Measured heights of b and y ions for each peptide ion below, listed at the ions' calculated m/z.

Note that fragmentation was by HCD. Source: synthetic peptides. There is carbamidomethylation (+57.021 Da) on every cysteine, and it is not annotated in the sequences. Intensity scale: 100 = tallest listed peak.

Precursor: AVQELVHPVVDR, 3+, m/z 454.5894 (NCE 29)
171.113;26.0 b2+
175.119;17.0 y1+
290.146;2.0 y2+
293.171;16.0 y5++
299.171;4.0 b3+
361.701;33.0 y6++
389.214;7.0 y3+
411.235;10.0 y7++
428.214;2.0 b4+
467.777;18.0 y8++
488.283;6.0 y4+
532.298;25.0 y9++
585.336;100.0 y5+
596.328;27.0 y10++
645.862;3.0 y11++
722.394;34.0 y6+
821.463;11.0 y7+
934.547;8.0 y8+
1063.589;1.0 y9+

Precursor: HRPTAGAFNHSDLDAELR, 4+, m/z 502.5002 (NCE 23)
288.203;61.5 y2+
363.849;69.2 b10+++
392.860;84.6 b11+++
431.202;100.0 b12+++
468.897;30.8 b13+++
476.741;53.9 b9++
488.283;30.8 y4+
507.239;76.9 b14+++
528.259;15.4 y9++
530.918;15.4 b15+++
545.271;15.4 b10++
573.933;30.8 b16+++
603.310;38.5 y5+
646.300;7.7 b12++
716.394;23.1 y6+
722.844;7.7 y13++
760.355;15.4 b14++
795.874;15.4 b15++
831.421;38.5 y7+
918.453;30.8 y8+

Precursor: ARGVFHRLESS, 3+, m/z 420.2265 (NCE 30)
106.050;43.0 y1+
193.082;20.0 y2+
228.146;3.0 b2+
334.685;8.0 b6++
364.688;12.0 y6++
384.235;42.0 b4+
412.736;57.0 b7++
469.278;9.0 b8++
516.267;5.0 y9++
531.304;35.0 b5+
533.799;100.0 b9++
577.315;33.0 b10++
591.310;25.0 y5+
594.318;7.0 y10++
728.369;19.0 y6+

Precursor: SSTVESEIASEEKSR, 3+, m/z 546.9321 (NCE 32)
175.071;20.0 b2+
175.119;8.0 y1+
262.151;6.0 y2+
276.119;4.0 b3+
368.185;8.0 y6++
375.187;2.0 b4+
390.246;8.0 y3+
403.704;11.0 y7++
460.246;14.0 y8++
504.230;1.0 b5+
519.289;11.0 y4+
524.767;13.0 y9++
568.283;56.0 y10++
632.804;100.0 y11++
648.331;11.0 y5+
682.339;47.0 y12++
732.862;25.0 y13++
735.363;47.0 y6+
776.378;6.0 y14++
806.400;64.0 y7+
919.484;21.0 y8+
1048.527;7.0 y9+
1135.559;13.0 y10+
1264.602;9.0 y11+

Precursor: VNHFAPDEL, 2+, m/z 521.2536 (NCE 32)
132.102;73.0 y1+
261.145;3.0 y2+
333.672;2.0 b6++
351.178;58.0 b3+
391.185;5.0 b7++
473.224;17.0 y4+
498.246;48.0 b4+
569.283;100.0 b5+
781.363;30.0 b7+
910.405;28.0 b8+

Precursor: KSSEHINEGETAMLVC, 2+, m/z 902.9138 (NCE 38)
179.048;100.0 y1+
278.117;33.0 y2+
432.209;4.0 b4+
463.222;5.0 b8++
491.733;10.0 b9++
556.254;19.0 b10++
569.268;22.0 b5+
606.778;22.0 b11++
642.297;16.0 b12++
682.352;25.0 b6+
796.395;9.0 b7+
925.437;11.0 b8+
982.459;7.0 b9+
1111.501;10.0 b10+
1212.549;3.0 b11+
1283.586;16.0 b12+
1414.627;8.0 b13+
1527.711;2.0 b14+

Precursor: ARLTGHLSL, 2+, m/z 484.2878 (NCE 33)
110.071;17.0 imm H
132.102;5.0 y1+
219.134;17.0 y2+
228.146;2.0 b2+
318.682;91.0 b6++
332.218;2.0 y3+
375.224;18.0 b7++
418.741;29.0 b8++
442.277;2.0 b4+
499.299;30.0 b5+
636.358;100.0 b6+
749.442;6.0 b7+

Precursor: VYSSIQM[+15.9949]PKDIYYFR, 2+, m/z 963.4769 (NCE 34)
175.119;17.0 y1+
263.139;34.0 b2+
322.187;8.0 y2+
350.171;11.0 b3+
437.203;5.0 b4+
485.251;10.0 y3+
550.287;4.0 b5+
551.290;6.0 y8++
583.282;1.0 b10++
624.808;4.0 y9++
648.314;26.0 y4+
678.346;2.0 b6+
688.837;1.0 y10++
745.379;2.0 y11++
761.398;47.0 y5+
788.895;2.0 y12++
825.381;2.0 b7+
832.411;5.0 y13++
876.425;19.0 y6+
1004.520;6.0 y7+
1101.573;100.0 y8+
1165.556;2.0 b10+
1248.608;8.0 y9+
1278.640;2.0 b11+
1376.667;6.0 y10+
1489.751;1.0 y11+

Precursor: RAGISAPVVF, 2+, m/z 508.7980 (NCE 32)
166.086;32.0 y1+
265.155;18.0 y2+
278.664;2.0 b6++
327.190;12.0 b7++
376.724;1.0 b8++
426.259;1.0 b9++
461.276;2.0 y4+
485.283;3.0 b5+
556.320;60.0 b6+
653.373;1.0 b7+
752.441;100.0 b8+
851.510;23.0 b9+

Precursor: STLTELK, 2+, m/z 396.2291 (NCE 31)
147.113;46.0 y1+
189.087;48.0 b2+
260.197;96.0 y2+
302.189;2.0 y5++
352.713;1.0 y6++
389.239;21.0 y3+
490.287;100.0 y4+
603.371;93.0 y5+
704.419;11.0 y6+

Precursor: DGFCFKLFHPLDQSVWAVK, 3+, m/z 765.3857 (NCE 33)
147.113;99.0 y1+
173.056;5.0 b2+
246.181;56.0 y2+
317.218;43.0 y3+
320.124;35.0 b3+
480.155;21.0 b4+
503.298;42.0 y4+
571.814;100.0 y10++
576.768;25.0 b9++
602.366;6.0 y5+
625.295;7.0 b10++
627.223;13.0 b5+
681.837;5.0 b11++
689.398;20.0 y6+
739.350;17.0 b12++
755.318;6.0 b6+
770.420;13.0 y13++
803.380;14.0 b13++
817.457;33.0 y7+
846.896;22.0 b14++
868.402;31.0 b7+
896.430;23.0 b15++
908.001;20.0 y15++
932.484;93.0 y8+
988.017;20.0 y16++
989.469;7.0 b16++
1015.471;49.0 b8+
1024.988;7.0 b17++
1045.568;34.0 y9+
1142.620;85.0 y10+
1152.530;66.0 b9+
1279.679;6.0 y11+

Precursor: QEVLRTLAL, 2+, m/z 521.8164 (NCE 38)
132.102;55.0 y1+
203.139;36.0 y2+
258.108;12.0 b2+
357.177;4.0 b3+
456.269;23.0 b8++
573.372;35.0 y5+
686.456;55.0 y6+
727.410;4.0 b6+
785.524;100.0 y7+
840.494;4.0 b7+
911.531;6.0 b8+
914.567;25.0 y8+

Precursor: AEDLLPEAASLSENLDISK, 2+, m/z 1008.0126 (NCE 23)
147.113;2.0 y1+
201.087;1.0 b2+
234.145;9.0 y2+
316.114;9.0 b3+
347.229;3.0 y3+
429.198;40.0 b4+
462.256;5.0 y4+
542.282;89.0 b5+
639.335;2.0 b6+
689.383;3.0 y6+
737.375;48.0 y14++
768.377;3.0 b7+
793.917;10.0 y15++
818.425;5.0 y7+
839.415;9.0 b8+
850.459;1.0 y16++
905.457;17.0 y8+
907.973;2.0 y17++
910.452;11.0 b9+
997.484;4.0 b10+
1018.542;6.0 y9+
1105.573;15.0 y10+
1110.568;4.0 b11+
1176.611;12.0 y11+
1197.600;2.0 b12+
1247.648;6.0 y12+
1376.690;1.0 y13+
1473.743;100.0 y14+
1553.769;1.0 b15+
1586.827;4.0 y15+